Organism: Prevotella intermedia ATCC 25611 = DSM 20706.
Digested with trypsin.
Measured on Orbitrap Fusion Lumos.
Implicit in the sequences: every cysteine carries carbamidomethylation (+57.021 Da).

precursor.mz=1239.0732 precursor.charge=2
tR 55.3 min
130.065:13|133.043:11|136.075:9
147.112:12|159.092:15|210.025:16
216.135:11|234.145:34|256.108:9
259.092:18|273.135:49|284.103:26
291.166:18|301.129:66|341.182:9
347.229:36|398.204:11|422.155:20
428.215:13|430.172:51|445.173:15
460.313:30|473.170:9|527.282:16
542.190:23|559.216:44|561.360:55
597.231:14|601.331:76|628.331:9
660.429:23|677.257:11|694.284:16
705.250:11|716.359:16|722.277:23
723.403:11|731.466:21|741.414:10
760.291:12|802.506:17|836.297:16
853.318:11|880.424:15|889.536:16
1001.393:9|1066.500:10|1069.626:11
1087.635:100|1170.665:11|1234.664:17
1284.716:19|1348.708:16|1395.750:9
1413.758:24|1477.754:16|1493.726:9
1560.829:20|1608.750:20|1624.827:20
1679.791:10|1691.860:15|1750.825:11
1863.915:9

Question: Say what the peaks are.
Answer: 136.075: imm(Y), 147.112: y1, 159.092: imm(W), 216.135: y2-H2O, 234.145: y2, 259.092: internal EE, 273.135: a2, 284.103: b2-NH3, 301.129: b2, 347.229: y3, 422.155: internal EEY, 428.215: internal PTSAA, 430.172: b3, 445.173: internal WEE, 460.313: y4, 527.282: internal PTSAAV, 542.190: b4-NH3, 559.216: b4, 561.360: y5, 660.429: y6, 694.284: a5, 705.250: b5-NH3, 722.277: b5, 731.466: y7, 802.506: y8, 836.297: b6-NH3, 853.318: b6, 889.536: y9, 1069.626: y11-H2O, 1087.635: y11, 1170.665: y12-CH4SO, 1234.664: y12, 1284.716: y13-CH4SO, 1348.708: y13, 1413.758: y14-CH4SO, 1477.754: y14, 1560.829: y15-CH4SO, 1624.827: y15, 1691.860: y16-CH4SO

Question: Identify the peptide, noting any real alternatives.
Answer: NWEEYMFENM(+15.99)PTSAAVTLLSK
Assignment confidence: 99%
Close rivals: none close

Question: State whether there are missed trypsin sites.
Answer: No, none.